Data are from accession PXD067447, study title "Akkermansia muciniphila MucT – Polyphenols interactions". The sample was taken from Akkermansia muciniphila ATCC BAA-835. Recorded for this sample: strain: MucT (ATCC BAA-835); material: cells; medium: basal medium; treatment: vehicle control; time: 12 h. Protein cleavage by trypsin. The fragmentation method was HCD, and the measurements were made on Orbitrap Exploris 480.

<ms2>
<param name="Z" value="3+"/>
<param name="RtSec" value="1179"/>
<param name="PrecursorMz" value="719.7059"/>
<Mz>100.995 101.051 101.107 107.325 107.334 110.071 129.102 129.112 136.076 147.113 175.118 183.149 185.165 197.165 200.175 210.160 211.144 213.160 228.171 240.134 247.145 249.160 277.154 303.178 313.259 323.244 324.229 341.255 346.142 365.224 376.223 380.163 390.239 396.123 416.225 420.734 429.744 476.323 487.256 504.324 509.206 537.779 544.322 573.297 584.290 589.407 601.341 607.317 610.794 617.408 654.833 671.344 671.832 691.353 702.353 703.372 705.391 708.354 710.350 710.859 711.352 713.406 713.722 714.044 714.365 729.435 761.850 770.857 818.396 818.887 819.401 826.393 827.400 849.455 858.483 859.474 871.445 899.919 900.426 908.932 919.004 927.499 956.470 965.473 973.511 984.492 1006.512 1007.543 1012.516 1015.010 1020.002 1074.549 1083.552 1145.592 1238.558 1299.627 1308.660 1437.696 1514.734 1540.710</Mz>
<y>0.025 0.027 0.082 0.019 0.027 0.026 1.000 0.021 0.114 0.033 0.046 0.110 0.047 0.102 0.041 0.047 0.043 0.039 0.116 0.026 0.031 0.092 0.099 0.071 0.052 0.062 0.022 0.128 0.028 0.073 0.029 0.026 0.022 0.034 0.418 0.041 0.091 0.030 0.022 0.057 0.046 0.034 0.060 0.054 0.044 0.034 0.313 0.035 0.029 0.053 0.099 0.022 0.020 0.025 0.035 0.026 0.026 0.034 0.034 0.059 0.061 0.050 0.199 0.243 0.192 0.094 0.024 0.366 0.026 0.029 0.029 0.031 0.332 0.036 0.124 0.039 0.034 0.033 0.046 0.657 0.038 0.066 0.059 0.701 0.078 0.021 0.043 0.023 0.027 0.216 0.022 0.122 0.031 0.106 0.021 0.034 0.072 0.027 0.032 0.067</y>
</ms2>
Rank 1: KVIYLCEYATDEKGKPSGR, 99%
Mods: none | Chemical formula: C95H153N25O30S | Calculated monoisotopic mass: 2156.0936 Da | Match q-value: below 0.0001 | Protein match: Putative ATP/GTP-binding protein (Amuc_0066, B2ULC2) | Location: 191-209 | Taxon: Akkermansia muciniphila | Measured neutral mass: 2156.096 Da | Residues whose order the peaks leave open: P16-G18
Assigned peaks: a_1 at 101.11; R immonium at 129.11; Y immonium at 136.08; y_1 at 175.12; internal VI-28 at 185.17; a_2 at 200.18; b_2-18 at 210.16; b_2-17 at 211.14; internal VI at 213.16; b_2 at 228.17; internal IY-28 at 249.16; internal IY at 277.15; a_3 at 313.26; b_3-18 at 323.24; b_3-17 at 324.23; b_3 at 341.26; internal LCE at 346.14; y_7^2 at 365.22; internal VIY at 376.22; internal YLC at 380.16; internal IYL at 390.24; internal CEY at 396.12; y_4 at 416.23; y_8-18^2 at 420.73; y_8^2 at 429.74; a_4 at 476.32; y_9^2 at 487.26; b_4 at 504.32; internal YLCE at 509.21; y_10^2 at 537.78; y_5 at 544.32; y_11^2 at 573.30; b_10-17^2 at 584.29; a_5 at 589.41; y_6 at 601.34; b_5 at 617.41; y_12^2 at 654.83; y_13-18^2 at 710.35; y_7 at 729.44; y_14-18^2 at 761.85; y_14^2 at 770.86; y_15-18^2 at 818.40; y_15-17^2 at 818.89; y_15^2 at 827.40; b_7 at 849.46; y_8 at 858.48; b_15^2 at 871.45; y_16-18^2 at 899.92; y_16-17^2 at 900.43; y_16^2 at 908.93; y_9-17 at 956.47; y_17^2 at 965.47; y_9 at 973.51; b_8 at 1012.52; y_18^2 at 1015.01; y_10 at 1074.55; b_9 at 1083.55; y_11 at 1145.59; b_11 at 1299.63; y_12 at 1308.66; y_13 at 1437.70; y_14 at 1540.71